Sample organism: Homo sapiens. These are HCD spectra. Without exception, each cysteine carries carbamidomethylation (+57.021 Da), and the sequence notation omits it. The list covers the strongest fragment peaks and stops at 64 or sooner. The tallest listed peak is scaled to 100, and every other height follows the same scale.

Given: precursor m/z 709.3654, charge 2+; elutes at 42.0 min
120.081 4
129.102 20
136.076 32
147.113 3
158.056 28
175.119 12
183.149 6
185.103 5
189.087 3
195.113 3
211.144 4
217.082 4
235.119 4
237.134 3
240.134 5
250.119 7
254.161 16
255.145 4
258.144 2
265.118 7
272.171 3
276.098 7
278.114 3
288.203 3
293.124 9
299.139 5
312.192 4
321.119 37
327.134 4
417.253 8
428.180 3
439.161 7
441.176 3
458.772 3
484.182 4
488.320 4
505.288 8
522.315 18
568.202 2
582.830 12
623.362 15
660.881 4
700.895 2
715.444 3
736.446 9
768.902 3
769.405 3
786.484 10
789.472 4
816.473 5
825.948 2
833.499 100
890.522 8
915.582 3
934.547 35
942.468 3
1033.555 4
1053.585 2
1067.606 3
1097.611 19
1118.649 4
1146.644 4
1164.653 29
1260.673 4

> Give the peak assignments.
- 175.119: y1 +R
- 288.203: y2 +L
- 522.315: y4 +PH
- 623.362: y5 +T
- 736.446: y6 +I
- 833.499: y7 +P
- 417.253: y7++
- 934.547: y8 +T
- 1097.611: y9 +Y
- 1260.673: y10 +Y
- 158.056: b1 +(+43.01)-N
- 321.119: b2 +Y
- 484.182: b3 +Y
- 505.288: y4-NH3
- 816.473: y7-NH3
- 458.772: y8-H2O++
- 568.202: b4-NH3
- 293.124: a2
- 183.149: int(PI-CO)
- 211.144: int(PI)
- 235.119: int(PH)
- 265.118: int(YT)
- 299.139: int(YY-CO)
- 312.192: int(TPI)
- 327.134: int(YY)
- 428.180: int(YYT)
- 136.076: imm(Y)

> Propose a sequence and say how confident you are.
(+43.01)-NYYTPITPHLR
P(correct): 0.99